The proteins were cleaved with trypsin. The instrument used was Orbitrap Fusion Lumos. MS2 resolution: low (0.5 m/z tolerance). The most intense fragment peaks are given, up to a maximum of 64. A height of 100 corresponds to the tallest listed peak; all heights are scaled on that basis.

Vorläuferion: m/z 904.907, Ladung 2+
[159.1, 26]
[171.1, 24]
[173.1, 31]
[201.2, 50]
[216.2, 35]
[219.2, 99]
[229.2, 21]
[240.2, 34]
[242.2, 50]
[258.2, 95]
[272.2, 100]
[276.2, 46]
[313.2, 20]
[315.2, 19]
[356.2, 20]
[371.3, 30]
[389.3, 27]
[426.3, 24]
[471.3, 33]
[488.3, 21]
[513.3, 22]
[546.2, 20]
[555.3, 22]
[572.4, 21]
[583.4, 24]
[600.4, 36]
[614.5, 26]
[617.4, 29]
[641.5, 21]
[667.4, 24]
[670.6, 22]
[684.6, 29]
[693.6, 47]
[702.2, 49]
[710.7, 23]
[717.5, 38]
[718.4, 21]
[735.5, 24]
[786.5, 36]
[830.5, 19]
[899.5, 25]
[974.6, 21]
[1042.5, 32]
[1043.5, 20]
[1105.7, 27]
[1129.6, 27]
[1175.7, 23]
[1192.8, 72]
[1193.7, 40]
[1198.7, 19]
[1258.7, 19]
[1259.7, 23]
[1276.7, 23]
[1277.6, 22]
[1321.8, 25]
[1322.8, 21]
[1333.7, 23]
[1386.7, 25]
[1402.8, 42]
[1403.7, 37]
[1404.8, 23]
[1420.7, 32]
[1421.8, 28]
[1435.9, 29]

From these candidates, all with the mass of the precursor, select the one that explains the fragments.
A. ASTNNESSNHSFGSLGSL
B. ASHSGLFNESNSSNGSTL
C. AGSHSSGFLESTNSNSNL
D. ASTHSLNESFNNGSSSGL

A
Matched b and y ions per candidate: 18 for A, 2 for B, 1 for C and 3 for D.

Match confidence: 99%
Peak labels: 159.1 is b2, 219.2 is y2, 242.2 is b3-18, 276.2 is y3, 356.2 is b4-18, 371.3 is y4-18, 389.3 is y4, 471.3 is b5-17, 488.3 is b5, 600.4 is b6-17, 617.4 is b6, 667.4 is b13^2, 1042.5 is b10, 1043.5 is b10 isotope, 1105.7 is y11, 1129.6 is b11, 1175.7 is y12-17, 1192.8 is y12, 1193.7 is y12 isotope, 1258.7 is b12-18, 1259.7 is b12-17, 1276.7 is b12, 1277.6 is b12 isotope, 1321.8 is y13, 1322.8 is y13 isotope, 1333.7 is b13, 1420.7 is b14, 1421.8 is b14 isotope, 1435.9 is y14